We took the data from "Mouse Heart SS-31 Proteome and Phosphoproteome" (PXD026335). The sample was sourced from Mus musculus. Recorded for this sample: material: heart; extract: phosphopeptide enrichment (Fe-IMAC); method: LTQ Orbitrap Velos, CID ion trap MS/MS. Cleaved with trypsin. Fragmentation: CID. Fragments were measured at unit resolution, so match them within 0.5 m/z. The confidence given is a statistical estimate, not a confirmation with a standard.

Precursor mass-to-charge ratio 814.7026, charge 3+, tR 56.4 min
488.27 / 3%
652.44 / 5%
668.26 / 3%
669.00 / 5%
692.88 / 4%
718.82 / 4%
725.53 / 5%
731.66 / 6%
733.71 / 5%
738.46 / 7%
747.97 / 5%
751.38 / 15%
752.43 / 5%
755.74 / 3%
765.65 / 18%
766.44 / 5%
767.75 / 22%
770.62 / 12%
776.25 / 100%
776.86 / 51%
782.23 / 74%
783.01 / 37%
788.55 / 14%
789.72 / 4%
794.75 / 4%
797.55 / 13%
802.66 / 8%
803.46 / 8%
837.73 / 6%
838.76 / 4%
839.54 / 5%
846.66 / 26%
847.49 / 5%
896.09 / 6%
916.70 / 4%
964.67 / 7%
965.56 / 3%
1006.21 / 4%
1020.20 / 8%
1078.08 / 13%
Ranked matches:
* YSTYHVPTKEETS(+79.97)TSYAELR - 75%
* YSTYHVPTKEETST(+79.97)SYAELR - 10%
* YSTYHVPTKEET(+79.97)STSYAELR - 5%
Taxon: Mus musculus; Measured neutral mass: 2441.086 Da
Marked peaks (top candidate):
488.27  y4
738.46  y6
751.38  b6
752.43  b6 M+1
782.23  prec-H3PO4 3+
797.55  y14-H3PO4 2+
802.66  b13 2+
839.54  y7
846.66  y14 2+
896.09  y15 2+
1078.08  b18 2+